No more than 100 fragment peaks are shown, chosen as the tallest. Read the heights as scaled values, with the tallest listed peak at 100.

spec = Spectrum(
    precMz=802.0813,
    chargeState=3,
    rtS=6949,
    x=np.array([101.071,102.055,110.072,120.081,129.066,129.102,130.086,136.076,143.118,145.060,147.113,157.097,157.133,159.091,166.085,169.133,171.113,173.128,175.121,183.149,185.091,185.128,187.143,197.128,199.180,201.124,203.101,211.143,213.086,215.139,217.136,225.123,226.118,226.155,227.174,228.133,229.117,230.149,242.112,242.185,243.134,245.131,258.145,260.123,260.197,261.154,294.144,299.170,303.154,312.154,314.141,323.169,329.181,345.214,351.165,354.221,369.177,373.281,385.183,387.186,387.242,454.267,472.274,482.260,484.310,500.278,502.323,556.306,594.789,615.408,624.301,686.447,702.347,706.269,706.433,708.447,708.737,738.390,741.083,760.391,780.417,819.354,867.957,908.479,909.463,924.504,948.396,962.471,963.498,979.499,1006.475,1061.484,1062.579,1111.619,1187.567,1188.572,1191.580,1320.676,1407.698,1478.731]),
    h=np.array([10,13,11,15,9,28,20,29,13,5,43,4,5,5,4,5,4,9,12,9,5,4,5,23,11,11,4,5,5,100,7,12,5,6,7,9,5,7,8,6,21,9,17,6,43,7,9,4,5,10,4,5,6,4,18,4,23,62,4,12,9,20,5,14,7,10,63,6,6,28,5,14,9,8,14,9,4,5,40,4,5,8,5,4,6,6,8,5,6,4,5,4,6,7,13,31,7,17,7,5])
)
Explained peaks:
147.113: y1 +K
260.197: y2 +I
373.281: y3 +I
187.143: y3++
502.323: y4 +E
615.408: y5 +L
686.447: y6 +A
1320.676: y11
1407.698: y12 +S
1478.731: y13 +A
243.134: b2 +EI
387.186: b4 +SG
500.278: b5 +I
129.102: y1-H2O
130.086: y1-NH3
242.185: y2-H2O
484.310: y4-H2O
225.123: b2-H2O
312.154: b3-H2O
369.177: b4-H2O
482.260: b5-H2O
780.417: b8-H2O
908.479: b9-H2O
909.463: b9-NH3
102.055: a1
215.139: a2
472.274: a5
143.118: internal GI-CO
145.060: internal SG
157.097: internal SP-CO
157.133: internal AL-CO
171.113: internal GI
173.128: internal IS-CO
185.091: internal SP
185.128: internal AL
199.180: internal II-CO
201.124: internal IS
226.155: internal PK
227.174: internal II
228.133: internal IN
230.149: internal KE-CO
258.145: internal KE
299.170: internal INA
385.183: internal NAQA
706.269: internal PKEEC[Trioxidation]A
101.071: immonium Q
Proposed sequence: EISGIINAQASPKEEC[Trioxidation]ALEIIK (prob. 0.85); or another sequence or form (prob. 0.15)
Monoisotopic mass: 2403.2203 Da | Bonds covered: 12 of 21 | Protein match: 11-beta-hydroxysteroid dehydrogenase 1 (Hsd11b1, P50172) | Residues whose order the peaks leave open: E1-I2, S3-G4, I6-Q9, P12-C16

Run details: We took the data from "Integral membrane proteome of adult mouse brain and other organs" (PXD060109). Species: Mus musculus. Sample conditions: genotype: wild type; material: lung; extract: integral membrane fraction (carbonate-extracted); time: adult. The digest was prepared with trypsin.